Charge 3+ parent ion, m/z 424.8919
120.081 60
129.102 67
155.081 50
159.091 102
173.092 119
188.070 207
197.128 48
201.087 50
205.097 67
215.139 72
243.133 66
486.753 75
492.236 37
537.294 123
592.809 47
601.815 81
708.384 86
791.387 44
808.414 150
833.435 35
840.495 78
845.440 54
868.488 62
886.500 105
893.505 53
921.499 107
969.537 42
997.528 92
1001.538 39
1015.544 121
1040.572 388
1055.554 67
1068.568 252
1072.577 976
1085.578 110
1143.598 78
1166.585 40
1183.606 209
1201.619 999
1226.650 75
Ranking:
1. AEARHSRLFW: very high
Molecular formula: C58H85N19O14
Fragment ions:
205.097,y1 +W
708.384,y5
845.440,y6 +H
1001.538,y7 +R
1072.577,y8 +A
1201.619,y9 +E
201.087,b2 +AE
808.414,b7
921.499,b8 +L
1068.568,b9 +F
1055.554,y8-NH3
1183.606,y9-H2O
791.387,b7-NH3
173.092,a2
893.505,a8
1040.572,a9
120.081,imm. F
159.091,imm. W

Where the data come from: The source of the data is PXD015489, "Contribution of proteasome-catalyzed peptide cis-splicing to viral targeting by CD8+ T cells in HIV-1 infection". The sample was sourced from Homo sapiens. Sample conditions: strain: C8166; material: T cell line cells; treatment: uninfected; extract: HLA class I-bound peptides (W6/32 immunoprecipitation). The peptides were not produced by a protease digestion step. Run on Orbitrap Fusion Lumos.